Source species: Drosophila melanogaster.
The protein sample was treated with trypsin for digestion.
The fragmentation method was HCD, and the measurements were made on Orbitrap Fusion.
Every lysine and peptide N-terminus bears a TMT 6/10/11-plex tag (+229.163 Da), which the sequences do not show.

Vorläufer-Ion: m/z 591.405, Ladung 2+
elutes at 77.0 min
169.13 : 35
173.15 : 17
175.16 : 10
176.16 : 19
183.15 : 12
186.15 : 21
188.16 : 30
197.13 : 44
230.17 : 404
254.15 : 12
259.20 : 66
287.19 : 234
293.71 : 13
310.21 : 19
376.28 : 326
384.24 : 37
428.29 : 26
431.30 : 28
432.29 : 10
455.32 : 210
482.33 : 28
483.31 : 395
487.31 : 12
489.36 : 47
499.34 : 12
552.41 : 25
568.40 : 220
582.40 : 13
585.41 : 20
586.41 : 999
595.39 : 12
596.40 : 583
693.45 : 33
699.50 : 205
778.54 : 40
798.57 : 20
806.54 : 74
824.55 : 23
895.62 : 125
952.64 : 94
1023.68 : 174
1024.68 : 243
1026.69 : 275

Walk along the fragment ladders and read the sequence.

For precursor m/z 591.405 and charge 2+: neutral mass 1180.795 Da.

y ladder, read from the C-terminal end, beginning with water plus a proton (19.018):
y1 376.28: +357.26 = K(+229.16)
y2 489.36: +113.08 = L/I
y3 586.41: +97.05 = P
y4 699.50: +113.09 = L/I
y5 798.57: +99.07 = V
y6 895.62: +97.05 = P
What is left from the last y ion to MH+: 286.18 = G with the terminal +229.16

The b series is read from the N-terminus and starts from a proton (1.007):
b1 287.19: +286.18 = G with the terminal +229.16
b2 384.24: +97.05 = P
b3 483.31: +99.07 = V
b4 596.40: +113.09 = L/I
b5 693.45: +97.05 = P
b6 806.54: +113.09 = L/I
MH+ less water exceeds the last b ion by 357.25, corresponding to K(+229.16)

The peptide GPVLPIK is the match, with a theoretical mass of 1180.795 Da. The mass differences alone cannot distinguish L from I.

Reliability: 0.99
Explained peaks:
int. PV-CO	169.13
int. PV	197.13
cleaved tag	230.17
a1	259.20
b1	287.19
int. PVL	310.21
y1	376.28
b2	384.24
a3	455.32
b3	483.31
y2	489.36
y3-H2O	568.40
precursor-H2O++	582.40
y3	586.41
b4	596.40
b5	693.45
y4	699.50
a6	778.54
y5	798.57
b6	806.54
y6	895.62